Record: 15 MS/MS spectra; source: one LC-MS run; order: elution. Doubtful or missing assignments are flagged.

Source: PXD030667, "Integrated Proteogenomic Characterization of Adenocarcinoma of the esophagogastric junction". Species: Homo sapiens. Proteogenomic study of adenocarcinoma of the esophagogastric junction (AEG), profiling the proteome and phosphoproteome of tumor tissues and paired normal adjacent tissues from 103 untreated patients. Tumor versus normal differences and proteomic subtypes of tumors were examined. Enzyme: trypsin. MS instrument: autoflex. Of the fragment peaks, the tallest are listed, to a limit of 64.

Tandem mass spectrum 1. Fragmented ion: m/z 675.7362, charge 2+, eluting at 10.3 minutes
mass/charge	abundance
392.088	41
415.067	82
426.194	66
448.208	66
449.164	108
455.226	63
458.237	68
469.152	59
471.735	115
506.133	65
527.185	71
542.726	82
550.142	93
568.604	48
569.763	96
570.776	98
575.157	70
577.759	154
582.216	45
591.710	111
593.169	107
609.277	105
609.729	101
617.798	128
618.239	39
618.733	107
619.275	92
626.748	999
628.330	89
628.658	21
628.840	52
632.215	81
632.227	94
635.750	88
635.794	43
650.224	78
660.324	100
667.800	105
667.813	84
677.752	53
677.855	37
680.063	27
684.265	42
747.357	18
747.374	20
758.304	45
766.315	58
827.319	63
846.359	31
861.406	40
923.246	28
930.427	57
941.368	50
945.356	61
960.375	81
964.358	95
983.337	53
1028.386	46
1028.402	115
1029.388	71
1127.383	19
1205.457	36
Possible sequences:
#1 SHS[Phospho]NSSTLS[Phospho]DR (confidence 45%)
#2 S[Phospho]HSNSSTLS[Phospho]DR (confidence 15%)
#3 SHS[Phospho]NSST[Phospho]LSDR (confidence 10%)
#4 SHS[Phospho]NSS[Phospho]TLSDR (confidence 10%)
What each peak is for the leading candidate:
ion	m/z
b_4	506.13
b_5-H2O	575.16
b_6-H3PO4	582.22
b_5	593.17
prec-H3PO4^2	626.75
y_10^2	632.23
y_6-H3PO4	660.32
y_7-H3PO4	747.36
y_6	758.30
y_7-H2O	827.32
y_8-H3PO4	861.41
y_8-H2O	941.37
y_9-H3PO4	1028.40

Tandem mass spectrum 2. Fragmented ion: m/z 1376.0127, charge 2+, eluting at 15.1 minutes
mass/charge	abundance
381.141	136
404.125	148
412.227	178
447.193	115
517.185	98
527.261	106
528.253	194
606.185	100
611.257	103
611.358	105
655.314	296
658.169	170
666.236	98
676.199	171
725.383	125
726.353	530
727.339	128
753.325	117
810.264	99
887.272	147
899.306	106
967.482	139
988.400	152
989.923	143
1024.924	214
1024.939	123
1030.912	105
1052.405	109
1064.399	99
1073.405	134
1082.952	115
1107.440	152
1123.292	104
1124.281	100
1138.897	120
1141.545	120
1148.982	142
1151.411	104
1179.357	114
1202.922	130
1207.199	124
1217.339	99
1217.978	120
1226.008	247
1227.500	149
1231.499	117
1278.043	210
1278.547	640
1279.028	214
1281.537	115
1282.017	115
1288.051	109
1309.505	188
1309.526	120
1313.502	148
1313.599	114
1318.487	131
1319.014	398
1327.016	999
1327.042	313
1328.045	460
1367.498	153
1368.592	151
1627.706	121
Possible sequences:
#1 SDGAC[Carbamidomethyl]DS[Phospho]PSSDKENSS[Phospho]QIAQDHQK (confidence 35%)
#2 SDGAC[Carbamidomethyl]DS[Phospho]PSS[Phospho]DKENSSQIAQDHQK (confidence 10%)
#3 SDGAC[Carbamidomethyl]DS[Phospho]PSSDKENS[Phospho]SQIAQDHQK (confidence 10%)
#4 SDGAC[Carbamidomethyl]DS[Phospho]PS[Phospho]SDKENSSQIAQDHQK (confidence 10%)
What each peak is for the leading candidate:
ion	m/z
int DGAC[Carbamidomethyl]	404.13
y_3	412.23
y_4	527.26
b_6	606.19
y_5	655.31
y_6	726.35
y_8	967.48
y_17^2	989.92
y_22-H3PO4^2	1226.01
b_13-H3PO4	1318.49
prec-H3PO4^2	1327.02
prec-NH3^2	1367.50

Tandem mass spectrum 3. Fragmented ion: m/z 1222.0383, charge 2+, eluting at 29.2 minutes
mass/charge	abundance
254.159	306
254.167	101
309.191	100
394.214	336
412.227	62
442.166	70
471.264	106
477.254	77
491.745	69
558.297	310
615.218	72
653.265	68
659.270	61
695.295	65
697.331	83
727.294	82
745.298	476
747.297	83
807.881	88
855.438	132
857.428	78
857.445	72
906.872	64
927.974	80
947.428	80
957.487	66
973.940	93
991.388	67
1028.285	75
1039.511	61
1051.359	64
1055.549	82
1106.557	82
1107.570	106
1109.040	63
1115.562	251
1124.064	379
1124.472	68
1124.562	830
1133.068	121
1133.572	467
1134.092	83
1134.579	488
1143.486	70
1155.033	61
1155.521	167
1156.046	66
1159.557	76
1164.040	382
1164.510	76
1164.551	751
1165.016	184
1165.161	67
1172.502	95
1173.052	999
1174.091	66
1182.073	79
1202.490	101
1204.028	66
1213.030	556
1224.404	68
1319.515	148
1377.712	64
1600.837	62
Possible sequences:
#1 RPASPS[Phospho]S[Phospho]PEHLPATPAESPAQR (confidence 40%)
#2 RPAS[Phospho]PSS[Phospho]PEHLPATPAESPAQR (confidence 35%)
#3 RPAS[Phospho]PS[Phospho]SPEHLPATPAESPAQR (confidence 10%)
From protein: Sin3 histone deacetylase corepressor complex component SDS3 (SUDS3, Q9H7L9); Protein positions: 231-252
What each peak is for the leading candidate:
ion	m/z
b_2	254.16
b_4-H2O	394.21
b_4	412.23
y_4	471.26
y_5	558.30
b_7-H3PO4	745.30
y_8	855.44
b_9-H2O	1051.36
y_11-H2O	1106.56
y_11-H2O+i	1107.57
y_11	1124.56
prec-H3PO4^2	1173.05
prec-H2O^2	1213.03
b_11	1319.52

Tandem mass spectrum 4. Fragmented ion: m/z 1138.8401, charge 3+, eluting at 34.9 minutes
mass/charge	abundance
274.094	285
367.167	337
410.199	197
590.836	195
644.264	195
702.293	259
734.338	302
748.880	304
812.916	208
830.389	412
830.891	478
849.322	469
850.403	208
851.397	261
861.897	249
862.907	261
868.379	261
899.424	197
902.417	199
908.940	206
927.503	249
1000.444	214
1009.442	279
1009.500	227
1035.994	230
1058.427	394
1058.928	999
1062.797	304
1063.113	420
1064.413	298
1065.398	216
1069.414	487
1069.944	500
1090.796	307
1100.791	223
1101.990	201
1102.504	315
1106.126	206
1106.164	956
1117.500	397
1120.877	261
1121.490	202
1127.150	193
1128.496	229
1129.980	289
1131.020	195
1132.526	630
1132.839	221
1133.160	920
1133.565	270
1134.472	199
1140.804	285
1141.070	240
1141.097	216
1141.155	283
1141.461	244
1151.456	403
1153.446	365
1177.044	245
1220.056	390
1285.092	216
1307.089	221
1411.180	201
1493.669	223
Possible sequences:
#1 TQHS[Phospho]SLDQSSPPQSGVSTSYNHPVLGM[Oxidation]YDAK (confidence 20%)
#2 TQHSS[Phospho]LDQSSPPQSGVSTSYNHPVLGM[Oxidation]YDAK (confidence 20%)
#3 T[Phospho]QHSSLDQSSPPQSGVSTSYNHPVLGM[Oxidation]YDAK (confidence 15%)
What each peak is for the leading candidate:
ion	m/z
b_3	367.17
b_7	849.32
y_16^2	899.42
y_9	1009.50
b_9	1064.41
prec-H3PO4^3	1106.16
prec-CH4SO^3	1117.50
y_21^2	1132.53
prec-H2O^3	1132.84
prec-NH3^3	1133.16
b_10	1151.46
y_13-NH3	1493.67

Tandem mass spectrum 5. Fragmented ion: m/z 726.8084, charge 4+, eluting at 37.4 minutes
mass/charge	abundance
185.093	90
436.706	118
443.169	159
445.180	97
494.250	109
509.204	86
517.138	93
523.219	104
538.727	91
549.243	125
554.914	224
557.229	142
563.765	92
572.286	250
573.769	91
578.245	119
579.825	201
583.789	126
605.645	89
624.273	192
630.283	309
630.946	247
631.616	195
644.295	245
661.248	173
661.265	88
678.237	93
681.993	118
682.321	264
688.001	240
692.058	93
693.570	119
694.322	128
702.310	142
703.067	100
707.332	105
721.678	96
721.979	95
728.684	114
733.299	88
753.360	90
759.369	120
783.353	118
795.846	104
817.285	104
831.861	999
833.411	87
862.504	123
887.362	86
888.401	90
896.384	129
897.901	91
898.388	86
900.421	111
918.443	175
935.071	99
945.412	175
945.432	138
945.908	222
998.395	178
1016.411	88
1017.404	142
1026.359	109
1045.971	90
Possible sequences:
#1 TS[Phospho]PDHPTSLPEPDYSEFQSHPYHR (confidence 60%)
#2 T[Phospho]SPDHPTSLPEPDYSEFQSHPYHR (confidence 15%)
#3 TSPDHPT[Phospho]SLPEPDYSEFQSHPYHR (confidence 5%)
#4 TSPDHPTS[Phospho]LPEPDYSEFQSHPYHR (confidence 5%)
From protein: Transmembrane channel-like protein 5 (TMC5, Q6UXY8); Protein positions: 97-120
What each peak is for the leading candidate:
ion	m/z
b_8-H2O^2	443.17
y_13^3	554.91
b_10^2	557.23
y_4	572.29
y_15^3	630.28
y_10^2	644.30
b_12-H2O^2	661.27
prec-H3PO4^4	702.31
y_12^2	783.35
y_13^2	831.86
y_14^2	896.38
b_9-H3PO4	918.44
y_23^3	935.07
b_9-H2O	998.40
b_9	1016.41

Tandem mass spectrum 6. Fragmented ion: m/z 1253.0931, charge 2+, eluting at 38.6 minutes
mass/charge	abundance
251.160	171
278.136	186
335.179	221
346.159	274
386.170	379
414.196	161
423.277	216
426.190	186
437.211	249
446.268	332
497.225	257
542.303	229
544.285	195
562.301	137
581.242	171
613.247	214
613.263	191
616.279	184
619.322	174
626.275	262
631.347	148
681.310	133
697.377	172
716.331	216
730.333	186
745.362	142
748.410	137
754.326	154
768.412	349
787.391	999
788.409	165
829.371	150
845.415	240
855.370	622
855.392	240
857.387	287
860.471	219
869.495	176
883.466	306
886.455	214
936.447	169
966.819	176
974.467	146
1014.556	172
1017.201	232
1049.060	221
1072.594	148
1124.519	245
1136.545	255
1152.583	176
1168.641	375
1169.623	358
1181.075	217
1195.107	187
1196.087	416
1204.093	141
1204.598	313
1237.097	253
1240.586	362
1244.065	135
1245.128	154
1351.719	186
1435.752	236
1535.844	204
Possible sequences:
#1 ELSGGAEAGTVPTS[Phospho]PGKVPEDSLAR (confidence 85%)
Intensity explained: 25%
What each peak is:
ion	m/z
b_5-H2O	426.19
y_4	446.27
y_12-H3PO4^2	619.32
b_7-H2O	626.28
b_9-H2O	754.33
y_7	787.39
b_10-H2O	855.39
y_8	886.46
y_9	1014.56
y_11	1168.64
prec-H3PO4^2	1204.09
prec-H3PO4^2+i	1204.60
y_14-H3PO4	1435.75

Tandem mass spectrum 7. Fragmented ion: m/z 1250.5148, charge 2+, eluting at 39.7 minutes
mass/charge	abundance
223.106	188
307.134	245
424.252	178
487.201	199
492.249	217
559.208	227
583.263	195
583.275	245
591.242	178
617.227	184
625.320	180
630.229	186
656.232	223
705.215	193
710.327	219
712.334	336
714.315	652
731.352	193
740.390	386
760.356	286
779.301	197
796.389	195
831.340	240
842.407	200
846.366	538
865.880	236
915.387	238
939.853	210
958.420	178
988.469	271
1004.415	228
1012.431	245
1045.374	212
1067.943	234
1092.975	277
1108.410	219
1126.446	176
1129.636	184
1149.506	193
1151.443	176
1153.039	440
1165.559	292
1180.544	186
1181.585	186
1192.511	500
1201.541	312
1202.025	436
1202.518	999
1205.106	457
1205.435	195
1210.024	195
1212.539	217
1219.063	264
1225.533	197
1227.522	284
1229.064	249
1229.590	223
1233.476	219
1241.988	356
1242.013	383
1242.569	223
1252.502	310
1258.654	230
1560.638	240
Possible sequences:
#1 S[Phospho]YIGSNHSSLGSMSPSNMEGYSK (confidence 40%)
#2 SYIGSNHSS[Phospho]LGSMSPSNMEGYSK (confidence 10%)
What each peak is for the leading candidate:
ion	m/z
y_5	583.28
y_6	714.32
y_8	915.39
y_9	1012.43
b_10	1126.45
prec-H3PO4^2	1201.54
prec-NH3^2	1241.99
b_12-H2O	1252.50

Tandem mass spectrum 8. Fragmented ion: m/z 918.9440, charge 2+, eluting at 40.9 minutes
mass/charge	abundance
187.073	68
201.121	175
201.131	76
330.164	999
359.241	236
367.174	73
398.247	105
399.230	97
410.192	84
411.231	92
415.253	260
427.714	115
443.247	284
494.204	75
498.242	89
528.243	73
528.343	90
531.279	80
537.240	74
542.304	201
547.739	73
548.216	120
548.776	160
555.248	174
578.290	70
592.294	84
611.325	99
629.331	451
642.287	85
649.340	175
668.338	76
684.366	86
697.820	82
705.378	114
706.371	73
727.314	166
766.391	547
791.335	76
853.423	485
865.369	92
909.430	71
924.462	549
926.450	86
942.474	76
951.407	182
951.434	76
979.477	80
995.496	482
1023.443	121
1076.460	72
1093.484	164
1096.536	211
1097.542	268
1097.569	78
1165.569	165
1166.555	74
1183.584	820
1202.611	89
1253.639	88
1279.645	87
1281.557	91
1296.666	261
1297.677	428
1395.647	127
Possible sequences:
#1 SLEIISTAASHSNS[Phospho]AIR (confidence 95%)
Intensity explained: 65%; From protein: FYVE, RhoGEF and PH domain-containing protein 4 (FGD4, Q96M96); Protein positions: 379-395
What each peak is:
ion	m/z
b_2	201.12
b_3	330.16
y_3	359.24
int AASH	367.17
a_4	415.25
b_4	443.25
y_5-H3PO4	542.30
y_11-H3PO4^2	548.78
y_12-H3PO4^2	592.29
y_6-H3PO4	629.33
y_13^2	697.82
y_14-H3PO4^2	705.38
y_6	727.31
y_7-H3PO4	766.39
y_8-H3PO4	853.42
y_9-H3PO4	924.46
y_8	951.41
y_10-H3PO4	995.50
y_10-NH3	1076.46
y_10	1093.48
y_11-H3PO4	1096.54
y_11-H3PO4+i	1097.54
y_12-H3PO4	1183.58
y_12	1281.56
y_13-H3PO4	1296.67

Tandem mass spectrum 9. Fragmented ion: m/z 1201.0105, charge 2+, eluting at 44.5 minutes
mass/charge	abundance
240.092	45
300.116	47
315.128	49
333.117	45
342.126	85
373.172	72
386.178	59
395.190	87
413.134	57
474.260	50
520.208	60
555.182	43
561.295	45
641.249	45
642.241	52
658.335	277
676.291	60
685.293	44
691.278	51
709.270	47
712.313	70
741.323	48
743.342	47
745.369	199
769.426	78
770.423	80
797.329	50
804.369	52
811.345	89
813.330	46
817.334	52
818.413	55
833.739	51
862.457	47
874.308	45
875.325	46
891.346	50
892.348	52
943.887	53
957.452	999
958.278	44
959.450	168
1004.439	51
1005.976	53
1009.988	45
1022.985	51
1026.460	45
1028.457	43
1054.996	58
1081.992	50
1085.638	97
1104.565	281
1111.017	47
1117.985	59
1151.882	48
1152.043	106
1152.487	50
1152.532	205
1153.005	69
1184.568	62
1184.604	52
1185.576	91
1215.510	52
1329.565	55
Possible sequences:
#1 NSTLS[Phospho]DSGM[Oxidation]IDNLPDSPDEVAK (confidence 35%)
#2 NSTLSDS[Phospho]GM[Oxidation]IDNLPDSPDEVAK (confidence 25%)
#3 NS[Phospho]TLSDSGM[Oxidation]IDNLPDSPDEVAK (confidence 20%)
#4 NST[Phospho]LSDSGM[Oxidation]IDNLPDSPDEVAK (confidence 10%)
From protein: SH3 domain-binding protein 4 (SH3BP4, Q9P0V3); Protein positions: 116-137
What each peak is for the leading candidate:
ion	m/z
int PDS	300.12
int PDE	342.13
y_5	561.30
y_6	658.34
y_7	745.37
b_9-H3PO4	891.35
b_9-H3PO4+i	892.35
y_9	957.45
b_10-H3PO4	1004.44
prec-H3PO4^2	1152.04
y_11	1184.57
y_11+i	1185.58

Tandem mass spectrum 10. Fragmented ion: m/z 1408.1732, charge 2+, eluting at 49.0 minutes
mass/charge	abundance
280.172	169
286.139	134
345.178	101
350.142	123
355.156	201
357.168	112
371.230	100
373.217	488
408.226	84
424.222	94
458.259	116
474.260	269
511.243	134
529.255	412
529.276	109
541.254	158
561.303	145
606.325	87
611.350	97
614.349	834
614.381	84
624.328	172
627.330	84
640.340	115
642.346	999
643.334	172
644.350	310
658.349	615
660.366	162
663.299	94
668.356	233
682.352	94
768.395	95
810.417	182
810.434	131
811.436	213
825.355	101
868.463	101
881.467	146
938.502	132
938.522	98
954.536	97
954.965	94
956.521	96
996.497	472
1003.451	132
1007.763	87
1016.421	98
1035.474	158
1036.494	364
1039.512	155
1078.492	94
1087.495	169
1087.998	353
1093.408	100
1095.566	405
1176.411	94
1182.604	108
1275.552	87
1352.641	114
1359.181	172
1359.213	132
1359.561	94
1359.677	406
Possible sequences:
#1 LPSSSGLPAADVSPATAEEPLS[Phospho]PSTPTR (confidence 90%)
Intensity explained: 60%; From protein: Zinc finger ZZ-type and EF-hand domain-containing protein 1 (ZZEF1, O43149); Protein positions: 1497-1524
What each peak is:
ion	m/z
int ADV	286.14
int SSGL	345.18
y_3	373.22
y_4	474.26
b_6-H2O	511.24
b_6	529.26
y_5	561.30
a_7	614.35
b_7-H2O	624.33
y_6-H2O	640.34
b_7	642.35
y_6	658.35
y_15-H3PO4^2	768.40
b_9	810.43
y_7	825.36
b_10	881.47
b_11	996.50
y_19^2	1003.45
y_9	1035.47
y_21-H2O^2	1078.49
y_21^2	1087.50
y_21^2+i	1088.00
b_12	1095.57
b_13	1182.60
y_11-H2O	1275.55
prec-H3PO4^2	1359.18
prec-H3PO4^2+i	1359.68

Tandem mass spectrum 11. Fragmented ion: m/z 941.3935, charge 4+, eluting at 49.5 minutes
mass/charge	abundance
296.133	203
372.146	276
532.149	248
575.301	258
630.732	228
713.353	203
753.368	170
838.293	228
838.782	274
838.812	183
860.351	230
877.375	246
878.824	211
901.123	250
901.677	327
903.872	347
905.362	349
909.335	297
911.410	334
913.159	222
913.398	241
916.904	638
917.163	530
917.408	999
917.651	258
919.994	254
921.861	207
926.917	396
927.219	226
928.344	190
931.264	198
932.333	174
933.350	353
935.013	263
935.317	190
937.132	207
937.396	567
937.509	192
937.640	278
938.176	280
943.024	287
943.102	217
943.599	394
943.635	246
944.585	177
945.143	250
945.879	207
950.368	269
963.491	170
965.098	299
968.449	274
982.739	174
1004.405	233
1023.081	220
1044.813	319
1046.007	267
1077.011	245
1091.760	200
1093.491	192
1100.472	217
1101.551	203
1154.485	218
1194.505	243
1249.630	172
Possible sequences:
#1 WDSY[Phospho]DNFSGHRDDGMEEVVGHTQGPLDGSLYAK (confidence 30%)
#2 WDSYDNFS[Phospho]GHRDDGMEEVVGHTQGPLDGSLYAK (confidence 15%)
#3 WDS[Phospho]YDNFSGHRDDGMEEVVGHTQGPLDGSLYAK (confidence 10%)
What each peak is for the leading candidate:
ion	m/z
y_14-H2O^2	713.35
y_7	753.37
b_13^2	838.29
prec-H3PO4^4	916.90
b_15^2	932.33
prec-NH3^4	937.13
y_9	963.49
y_21-NH3^2	1093.49
y_31^3	1154.49
y_12	1249.63

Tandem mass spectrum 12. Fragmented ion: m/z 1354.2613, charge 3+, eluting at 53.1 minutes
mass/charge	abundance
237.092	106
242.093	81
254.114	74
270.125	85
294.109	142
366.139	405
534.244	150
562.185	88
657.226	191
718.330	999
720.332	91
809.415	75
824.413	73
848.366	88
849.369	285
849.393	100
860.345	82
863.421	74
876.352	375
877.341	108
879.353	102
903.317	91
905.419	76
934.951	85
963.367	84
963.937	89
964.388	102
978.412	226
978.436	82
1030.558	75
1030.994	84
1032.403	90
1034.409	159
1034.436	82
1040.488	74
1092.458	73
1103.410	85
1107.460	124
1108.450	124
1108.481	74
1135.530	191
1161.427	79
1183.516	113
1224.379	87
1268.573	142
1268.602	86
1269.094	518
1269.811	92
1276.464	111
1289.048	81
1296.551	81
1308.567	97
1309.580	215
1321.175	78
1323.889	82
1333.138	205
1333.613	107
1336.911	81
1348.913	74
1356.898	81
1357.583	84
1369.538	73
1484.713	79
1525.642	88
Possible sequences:
#1 NQM[Oxidation]GDSNISS[Phospho]PGLQPSTQLSNLGSTETLEEMPSGSQDK (confidence 60%)
#2 NQM[Oxidation]GDSNISSPGLQPSTQLSNLGSTET[Phospho]LEEMPSGSQDK (confidence 5%)
What each peak is for the leading candidate:
ion	m/z
y_5	534.24
b_5	562.19
y_7	718.33
y_16^2	848.37
y_8	849.37
b_8	876.35
b_9	963.37
y_9	978.41
b_10-H3PO4	1032.40
y_10	1107.46
y_24^2	1268.60

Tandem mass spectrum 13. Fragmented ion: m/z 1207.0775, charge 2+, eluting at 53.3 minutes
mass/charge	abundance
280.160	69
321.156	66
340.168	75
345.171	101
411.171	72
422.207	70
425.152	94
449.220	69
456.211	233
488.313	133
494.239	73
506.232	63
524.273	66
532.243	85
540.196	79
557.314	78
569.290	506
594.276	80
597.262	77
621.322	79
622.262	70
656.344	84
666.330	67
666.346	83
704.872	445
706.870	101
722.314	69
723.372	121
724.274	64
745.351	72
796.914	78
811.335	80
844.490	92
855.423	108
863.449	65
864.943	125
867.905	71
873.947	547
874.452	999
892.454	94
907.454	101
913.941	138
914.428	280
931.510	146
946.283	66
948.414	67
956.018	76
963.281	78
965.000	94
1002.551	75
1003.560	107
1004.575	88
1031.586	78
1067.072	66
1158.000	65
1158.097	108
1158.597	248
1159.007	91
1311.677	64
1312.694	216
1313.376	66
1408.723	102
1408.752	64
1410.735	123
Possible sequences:
#1 GESLS[Phospho]LPGPSPPPDGTEQVIISR (confidence 80%)
#2 GESLSLPGPS[Phospho]PPPDGTEQVIISR (confidence 5%)
From protein: Protein Niban 1 (NIBAN1, Q9BZQ8); Protein positions: 637-659
What each peak is for the leading candidate:
ion	m/z
b_5-H3PO4	456.21
y_4	488.31
b_6-H3PO4	569.29
y_12^2	656.34
b_7-H3PO4	666.35
y_13^2	704.87
b_8-H3PO4	723.37
y_15^2	796.91
y_7	844.49
y_17-H2O^2	864.94
y_17^2	873.95
y_17^2+i	874.45
b_10-H3PO4	907.45
y_19-H3PO4^2	965.00
y_9	1002.55
prec-H3PO4^2	1158.10
prec-H3PO4^2+i	1158.60
y_12	1311.68
y_13	1408.75

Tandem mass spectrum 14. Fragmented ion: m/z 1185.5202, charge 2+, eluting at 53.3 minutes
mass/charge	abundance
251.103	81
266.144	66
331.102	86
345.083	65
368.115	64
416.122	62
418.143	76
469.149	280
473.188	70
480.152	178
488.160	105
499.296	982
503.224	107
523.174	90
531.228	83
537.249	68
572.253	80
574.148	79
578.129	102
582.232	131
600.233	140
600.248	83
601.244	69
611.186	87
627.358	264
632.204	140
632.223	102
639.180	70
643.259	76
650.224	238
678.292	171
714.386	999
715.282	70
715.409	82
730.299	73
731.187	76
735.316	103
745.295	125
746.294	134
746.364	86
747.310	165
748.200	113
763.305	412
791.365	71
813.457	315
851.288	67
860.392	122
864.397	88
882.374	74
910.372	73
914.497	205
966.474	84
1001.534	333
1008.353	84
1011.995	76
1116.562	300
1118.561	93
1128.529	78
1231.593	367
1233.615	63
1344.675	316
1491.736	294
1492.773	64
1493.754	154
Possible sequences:
#1 YSS[Phospho]C[Carbamidomethyl]STIFLDDSTVSQPNLR (confidence 80%)
#2 YS[Phospho]SC[Carbamidomethyl]STIFLDDSTVSQPNLR (confidence 10%)
#3 YSSC[Carbamidomethyl]S[Phospho]TIFLDDSTVSQPNLR (confidence 5%)
From protein: Cyclin-Y-like protein 1 (CCNYL1, Q8N7R7); Protein positions: 120-139
What each peak is for the leading candidate:
ion	m/z
b_2	251.10
b_4-H3PO4	480.15
y_4	499.30
b_4	578.13
y_5	627.36
y_6	714.39
y_13^2	746.36
b_6-H2O	748.20
y_7	813.46
y_8	914.50
y_9	1001.53
b_8-H2O	1008.35
y_10	1116.56
y_11	1231.59
y_12	1344.68
y_13	1491.74

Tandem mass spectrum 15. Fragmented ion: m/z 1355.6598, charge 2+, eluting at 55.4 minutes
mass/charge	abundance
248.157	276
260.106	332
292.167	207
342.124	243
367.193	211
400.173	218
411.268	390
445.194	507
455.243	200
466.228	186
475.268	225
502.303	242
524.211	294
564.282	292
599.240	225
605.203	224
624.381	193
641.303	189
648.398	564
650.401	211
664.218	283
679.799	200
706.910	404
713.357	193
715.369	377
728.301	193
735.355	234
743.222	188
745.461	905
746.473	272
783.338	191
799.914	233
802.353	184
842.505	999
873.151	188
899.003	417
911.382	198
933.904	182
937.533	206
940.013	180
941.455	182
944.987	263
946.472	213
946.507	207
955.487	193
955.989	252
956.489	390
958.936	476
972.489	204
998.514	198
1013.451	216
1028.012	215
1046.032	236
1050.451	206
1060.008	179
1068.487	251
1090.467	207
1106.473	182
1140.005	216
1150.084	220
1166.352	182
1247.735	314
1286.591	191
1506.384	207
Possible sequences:
#1 ESEVC[Carbamidomethyl]PVPTNSPS[Phospho]PPPLPPPPPLPK (confidence 75%)
#2 ESEVC[Carbamidomethyl]PVPTNS[Phospho]PSPPPLPPPPPLPK (confidence 15%)
From protein: Zinc finger and BTB domain-containing protein 21 (ZBTB21, Q9ULJ3); Protein positions: 971-995
What each peak is for the leading candidate:
ion	m/z
b_4	445.19
y_6	648.40
y_14-H3PO4^2	706.91
y_7	745.46
b_7-H2O	783.34
y_8	842.51
y_18-H2O^2	946.51
y_18^2	955.49
y_18^2+i	955.99
y_18^2+2i	956.49